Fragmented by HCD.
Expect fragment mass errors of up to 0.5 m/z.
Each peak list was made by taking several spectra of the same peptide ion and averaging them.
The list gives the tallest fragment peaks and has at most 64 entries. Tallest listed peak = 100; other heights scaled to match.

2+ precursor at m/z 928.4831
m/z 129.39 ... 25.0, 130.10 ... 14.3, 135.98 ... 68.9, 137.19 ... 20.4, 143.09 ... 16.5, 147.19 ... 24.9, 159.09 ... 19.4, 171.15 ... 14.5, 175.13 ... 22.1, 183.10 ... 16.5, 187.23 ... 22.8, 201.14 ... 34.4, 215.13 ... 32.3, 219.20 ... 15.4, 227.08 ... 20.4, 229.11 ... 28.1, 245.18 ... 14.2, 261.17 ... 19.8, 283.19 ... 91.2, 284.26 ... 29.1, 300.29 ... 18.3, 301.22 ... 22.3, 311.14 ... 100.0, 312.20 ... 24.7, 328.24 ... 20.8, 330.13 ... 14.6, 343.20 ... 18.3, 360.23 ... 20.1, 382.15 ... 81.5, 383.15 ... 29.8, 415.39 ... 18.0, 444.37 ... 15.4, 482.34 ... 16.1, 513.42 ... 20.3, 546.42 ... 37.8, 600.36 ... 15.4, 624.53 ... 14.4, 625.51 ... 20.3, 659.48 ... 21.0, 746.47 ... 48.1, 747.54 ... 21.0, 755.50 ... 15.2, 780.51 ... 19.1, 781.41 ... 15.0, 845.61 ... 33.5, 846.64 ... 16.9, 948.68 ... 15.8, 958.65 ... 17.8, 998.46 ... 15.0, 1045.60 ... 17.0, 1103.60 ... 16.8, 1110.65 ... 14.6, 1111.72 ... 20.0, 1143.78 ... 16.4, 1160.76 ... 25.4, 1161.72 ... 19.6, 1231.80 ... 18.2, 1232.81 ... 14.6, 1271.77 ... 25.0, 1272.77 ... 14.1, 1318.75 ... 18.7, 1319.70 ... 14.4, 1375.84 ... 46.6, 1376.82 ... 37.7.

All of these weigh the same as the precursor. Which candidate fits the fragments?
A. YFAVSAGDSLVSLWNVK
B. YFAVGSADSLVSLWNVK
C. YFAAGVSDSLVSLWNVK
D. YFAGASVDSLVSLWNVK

B
Ion types: b and y; matched: 14 for A, 16 for B, 14 for C and 13 for D.

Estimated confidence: 99%
Marked peaks: y1 at 147.19; y3 at 360.23; y4 at 546.42; y5 at 659.48; y6 at 746.47; y7 at 845.61; y8 at 958.65; y9 at 1045.60; y10 at 1160.76; y11 at 1231.80; y12 at 1318.75; y13 at 1375.84; b2 at 311.14; b3 at 382.15; b6 at 625.51; b11 at 1110.65; a2 at 283.19; immonium W at 159.09; b3 13C at 383.15; y6 13C at 747.54; y7 13C at 846.64; y10 13C at 1161.72; y11 13C at 1232.81; y12 13C at 1319.70; y13 13C at 1376.82